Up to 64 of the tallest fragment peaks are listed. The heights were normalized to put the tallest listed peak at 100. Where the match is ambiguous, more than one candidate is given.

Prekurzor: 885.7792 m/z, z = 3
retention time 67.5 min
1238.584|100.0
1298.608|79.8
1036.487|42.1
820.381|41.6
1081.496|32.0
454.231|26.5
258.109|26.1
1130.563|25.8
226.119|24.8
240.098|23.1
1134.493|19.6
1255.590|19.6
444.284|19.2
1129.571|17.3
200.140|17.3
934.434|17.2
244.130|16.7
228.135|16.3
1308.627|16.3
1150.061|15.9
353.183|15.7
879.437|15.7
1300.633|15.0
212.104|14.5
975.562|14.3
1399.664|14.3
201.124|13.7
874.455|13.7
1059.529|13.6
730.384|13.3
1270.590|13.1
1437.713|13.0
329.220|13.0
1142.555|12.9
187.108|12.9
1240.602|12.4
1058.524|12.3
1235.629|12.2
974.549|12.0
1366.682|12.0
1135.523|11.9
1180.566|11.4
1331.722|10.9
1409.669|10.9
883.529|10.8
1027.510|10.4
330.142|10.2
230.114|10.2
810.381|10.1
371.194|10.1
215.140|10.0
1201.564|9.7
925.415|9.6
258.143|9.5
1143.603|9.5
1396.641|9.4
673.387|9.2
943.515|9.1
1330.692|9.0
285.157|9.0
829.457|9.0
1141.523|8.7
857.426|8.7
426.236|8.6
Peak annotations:
879.44,y7
1141.52,y9 +FD
1238.58,y10 +P
1366.68,y11 +K
1437.71,y12 +A
857.43,y14++ +YL
1036.49,y18++
1150.06,y20++ +NL
187.11,b2 +VS
244.13,b3 +G
1027.51,b19++
226.12,b3-H2O
454.23,b5-NH3
925.42,b10-NH3
1201.56,b12-NH3
285.16,internal GLN
Matches:
* VSGLNLGADDYLAKPFDYNELNAR 90%
Formula: C118H179N31O39
Error: +6.8 ppm
Intensity explained: 30%
Cleavages seen: 11 of 23
Order not fixed by the main ion series: V1-S2, N5-L6, G7-D10, Y11-L12, F16-D17, Y18-N19, E20-R24
Apparently also in the isolation window: VASQINDNYEITGAVFNPDFEANK, charge 3, m/z 886.10; its peaks: b3 258.14, y7 820.38, y8 934.43, y9 1081.50, y10 1180.57, y12 1308.63, y13 1409.67

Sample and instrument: Species: Maribacter sp. MAR_2009_72. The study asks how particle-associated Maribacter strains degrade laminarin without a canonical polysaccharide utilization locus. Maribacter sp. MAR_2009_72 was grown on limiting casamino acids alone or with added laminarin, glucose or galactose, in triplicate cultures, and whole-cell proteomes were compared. Recorded for this sample: strain: MAR_2009_72 (DSM 29384); material: cells; medium: HaHa_100V with 0.3 g/L casamino acids; treatment: galactose; dose: 2 g/L; time: harvest at OD600 0.25. The digestion used trypsin. MS instrument: Q Exactive HF | fragmentation: HCD.